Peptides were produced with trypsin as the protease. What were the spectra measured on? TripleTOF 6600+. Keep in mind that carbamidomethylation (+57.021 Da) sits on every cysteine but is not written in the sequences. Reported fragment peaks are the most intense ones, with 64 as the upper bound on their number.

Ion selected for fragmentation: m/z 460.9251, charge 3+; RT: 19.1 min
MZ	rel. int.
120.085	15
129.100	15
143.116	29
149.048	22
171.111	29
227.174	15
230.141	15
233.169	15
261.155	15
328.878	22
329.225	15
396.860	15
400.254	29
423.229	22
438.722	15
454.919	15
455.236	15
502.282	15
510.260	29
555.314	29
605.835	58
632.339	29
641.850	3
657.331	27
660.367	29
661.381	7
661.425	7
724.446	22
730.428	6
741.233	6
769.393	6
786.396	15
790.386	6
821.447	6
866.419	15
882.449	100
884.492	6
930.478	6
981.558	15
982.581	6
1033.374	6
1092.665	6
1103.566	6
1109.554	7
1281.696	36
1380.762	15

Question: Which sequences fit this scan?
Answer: VATKVPQFSFTR
Match probability: 99%

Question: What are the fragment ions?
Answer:
m/z 143.116: a2
m/z 171.111: b2
m/z 400.254: b4
m/z 423.229: y3
m/z 454.919: p-H2O+++
m/z 510.260: y4
m/z 555.314: y9++
m/z 605.835: y10++
m/z 632.339: y11-H2O++
m/z 657.331: y5
m/z 724.446: b7
m/z 882.449: y7
m/z 1281.696: y11
m/z 1380.762: p

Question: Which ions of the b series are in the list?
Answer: b2, b4 and b7.

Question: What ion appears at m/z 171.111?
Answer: For m/z 171.111, the assignment is b2: the first 2 residues (VA), charge 1+.

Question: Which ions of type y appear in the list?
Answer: y3, y4, y5, y7, y9, y10 and y11.

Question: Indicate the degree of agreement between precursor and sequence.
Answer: Calculated m/z 460.9260 implies an error of -1.9 ppm.